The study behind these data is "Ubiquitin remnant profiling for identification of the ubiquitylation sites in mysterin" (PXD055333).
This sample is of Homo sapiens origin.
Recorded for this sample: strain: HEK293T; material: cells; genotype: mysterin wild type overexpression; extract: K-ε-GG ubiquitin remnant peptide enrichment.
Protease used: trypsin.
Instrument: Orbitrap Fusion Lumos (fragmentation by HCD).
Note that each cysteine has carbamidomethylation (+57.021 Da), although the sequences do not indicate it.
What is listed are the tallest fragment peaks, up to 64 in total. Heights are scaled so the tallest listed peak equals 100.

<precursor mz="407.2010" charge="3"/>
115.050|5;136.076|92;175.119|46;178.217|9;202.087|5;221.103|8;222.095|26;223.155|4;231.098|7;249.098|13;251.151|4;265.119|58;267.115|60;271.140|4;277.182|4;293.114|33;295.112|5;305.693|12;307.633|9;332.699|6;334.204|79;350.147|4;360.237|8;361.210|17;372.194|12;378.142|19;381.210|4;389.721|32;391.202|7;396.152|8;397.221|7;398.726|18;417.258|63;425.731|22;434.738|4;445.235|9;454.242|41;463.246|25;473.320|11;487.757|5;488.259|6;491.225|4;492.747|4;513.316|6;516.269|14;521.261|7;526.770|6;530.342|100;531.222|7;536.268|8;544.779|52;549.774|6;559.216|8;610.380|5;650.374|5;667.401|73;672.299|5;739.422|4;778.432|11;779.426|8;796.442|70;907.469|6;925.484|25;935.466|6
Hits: {"MYEEHLK(gg)R": "99%"}
Modified residues: a diglycine remnant of ubiquitin on K7; Mass error: -0.3 ppm; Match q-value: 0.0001; Source protein: Enhancer of rudimentary homolog (ERH, P84090); Taxon: Homo sapiens
Fragment matches: immonium Y at 136.076, y1+ at 175.119, int(HL-CO) at 223.155, int(HL) at 251.151, int(YE-CO) at 265.119, a2+ at 267.115, int(YE) at 293.114, b2+ at 295.112, y4++ at 334.204, int(EEH-H2O) at 378.142, y5-H2O++ at 389.721, int(EEH) at 396.152, y5++ at 398.726, y2+ at 417.258, y6-H2O++ at 454.242, y6++ at 463.246, y3-NH3+ at 513.316, y3+ at 530.342, y7-NH3++ at 536.268, y7++ at 544.779, int(YEEH) at 559.216, y4-NH3+ at 650.374, y4+ at 667.401, y5-H2O+ at 778.432, y5+ at 796.442, y6-H2O+ at 907.469, y6+ at 925.484